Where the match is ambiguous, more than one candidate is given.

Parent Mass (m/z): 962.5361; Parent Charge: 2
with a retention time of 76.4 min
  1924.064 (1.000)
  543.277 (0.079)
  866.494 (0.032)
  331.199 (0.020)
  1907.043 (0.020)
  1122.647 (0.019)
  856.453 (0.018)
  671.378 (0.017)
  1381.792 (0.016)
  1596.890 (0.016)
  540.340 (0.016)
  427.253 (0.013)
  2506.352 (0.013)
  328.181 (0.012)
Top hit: VLDVLMMQKPIIPDPSK (almost certain, 99%)
Precursor mass error: +0.2 ppm; Matched intensity: 97%; Cleavages seen: 9 of 16; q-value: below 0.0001
Peak identities: p = 1924.06, y5 = 543.28, y8 = 866.49, y3 = 331.20, y10 = 1122.65, y15 2+ = 856.45, b6 = 671.38, b12 = 1381.79, y14 = 1596.89, b5 = 540.34, b4 = 427.25, b3 = 328.18

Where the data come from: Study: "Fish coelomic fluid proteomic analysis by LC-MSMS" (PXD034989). The proteins had been digested by trypsin. The mass spectrometer used for acquisition was timsTOF Pro.